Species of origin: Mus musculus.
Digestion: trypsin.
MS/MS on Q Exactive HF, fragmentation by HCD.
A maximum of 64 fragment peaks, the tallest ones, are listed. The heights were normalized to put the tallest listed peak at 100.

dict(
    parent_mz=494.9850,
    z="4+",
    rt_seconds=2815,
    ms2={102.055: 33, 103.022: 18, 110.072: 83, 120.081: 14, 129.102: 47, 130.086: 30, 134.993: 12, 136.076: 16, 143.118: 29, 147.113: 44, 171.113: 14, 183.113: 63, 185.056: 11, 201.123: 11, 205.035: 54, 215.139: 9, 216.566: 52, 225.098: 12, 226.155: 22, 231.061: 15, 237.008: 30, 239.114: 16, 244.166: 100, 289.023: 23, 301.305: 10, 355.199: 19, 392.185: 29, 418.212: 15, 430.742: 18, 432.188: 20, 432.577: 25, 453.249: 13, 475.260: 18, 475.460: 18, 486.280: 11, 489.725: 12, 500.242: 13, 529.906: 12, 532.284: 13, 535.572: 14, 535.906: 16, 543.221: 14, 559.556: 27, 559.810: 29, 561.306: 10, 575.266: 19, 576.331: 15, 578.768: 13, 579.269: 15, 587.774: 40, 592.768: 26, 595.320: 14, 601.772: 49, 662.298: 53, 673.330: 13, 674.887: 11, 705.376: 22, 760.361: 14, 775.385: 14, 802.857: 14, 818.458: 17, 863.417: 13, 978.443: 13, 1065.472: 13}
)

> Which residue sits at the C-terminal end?
Residue: lysine (K).

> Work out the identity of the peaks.
147.113 is y1 +K, 244.166 is y2 +P, 575.266 is y5 +SDE, 662.298 is y6 +S, 775.385 is y7 +L, 500.242 is y9^2 +SH, 595.320 is b5, 863.417 is b7 +MH, 978.443 is b8 +D, 489.725 is b8^2, 1065.472 is b9 +S, 601.772 is b10^2 +H, 802.857 is b14^2, 535.572 is b14^3, 129.102 is y1-H2O, 130.086 is y1-NH3, 226.155 is y2-H2O, 355.199 is y3-H2O, 592.768 is b10-H2O^2, 183.113 is a2, 201.123 is internal LS, 225.098 is internal SH, 102.055 is imm(E), 110.072 is imm(H), 535.906 is b14^3 M+1

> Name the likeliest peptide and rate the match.
(pyro)-QVEVRMHDSHLSSDEPK
Confidence in the match: very strong, 99%

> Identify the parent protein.
Excitatory amino acid transporter 2 (Slc1a2, P43006), residues 13 to 29.